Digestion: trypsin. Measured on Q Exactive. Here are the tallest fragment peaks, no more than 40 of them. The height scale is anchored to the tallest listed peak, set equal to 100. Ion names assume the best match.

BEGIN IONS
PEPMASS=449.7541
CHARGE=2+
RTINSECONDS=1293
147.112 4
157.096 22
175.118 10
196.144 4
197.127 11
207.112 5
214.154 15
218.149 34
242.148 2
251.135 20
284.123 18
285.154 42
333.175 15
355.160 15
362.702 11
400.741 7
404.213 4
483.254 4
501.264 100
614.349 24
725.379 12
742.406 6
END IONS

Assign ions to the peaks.
ion	m/z
y(1) +K	147.112
y(2) +A	218.149
y(3) +D	333.175
y(4) +A	404.213
y(5) +P	501.264
y(5)^2+	251.135
y(6) +I	614.349
y(7) +Q	742.406
b(2) +GV	157.096
b(3) +Q	285.154
y(5)-18	483.254
y(7)-17	725.379
y(7)-18^2+	362.702
int(QI-28)	214.154
int(QI)	242.148
int(PAD)	284.123
int(PADA)	355.160

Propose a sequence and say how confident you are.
{"GVQIPADAK": "very strong"}

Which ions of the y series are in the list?
y1, y2, y3, y4, y5, y6 and y7.

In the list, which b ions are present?
b2 and b3.

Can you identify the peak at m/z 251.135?
The peak at m/z 251.135 is the ion y(5)^2+, which here means the last 5 residues (PADAK), charge 2+.